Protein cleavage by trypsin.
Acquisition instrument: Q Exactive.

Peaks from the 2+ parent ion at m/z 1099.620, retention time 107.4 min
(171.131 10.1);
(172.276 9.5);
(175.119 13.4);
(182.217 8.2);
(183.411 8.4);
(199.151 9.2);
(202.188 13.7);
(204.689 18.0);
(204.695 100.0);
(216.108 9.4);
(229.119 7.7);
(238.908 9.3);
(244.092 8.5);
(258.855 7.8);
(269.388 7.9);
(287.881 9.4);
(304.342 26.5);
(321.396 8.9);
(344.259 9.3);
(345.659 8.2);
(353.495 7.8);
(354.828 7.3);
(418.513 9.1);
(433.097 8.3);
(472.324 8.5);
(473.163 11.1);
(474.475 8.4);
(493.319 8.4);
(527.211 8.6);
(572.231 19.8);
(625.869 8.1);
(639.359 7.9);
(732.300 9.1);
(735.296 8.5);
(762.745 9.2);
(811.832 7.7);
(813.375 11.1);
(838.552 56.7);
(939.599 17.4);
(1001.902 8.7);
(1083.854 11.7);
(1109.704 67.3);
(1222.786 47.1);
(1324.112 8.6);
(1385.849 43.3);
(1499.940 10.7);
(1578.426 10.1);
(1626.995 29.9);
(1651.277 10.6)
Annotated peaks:
- y1, 175.119
- y4, 472.324
- y8, 838.552
- y9, 939.599
- y11, 1109.704
- y12, 1222.786
- y13, 1385.849
- y15, 1626.995
- b2, 244.092
- b4, 473.163
- b5, 572.231
- b7, 813.375
Matches: {"DQDNVQLYLGLTPVGIAIIR": "90%"}
Mods: none | Explained intensity: 43% | Bond coverage: 10 of 19 | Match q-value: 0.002 | Observed mass: 2197.225 Da | Residues whose order the peaks leave open: D1-Q2, D3-N4, Q6-L7, G10-L11, P13-I16, A17-I19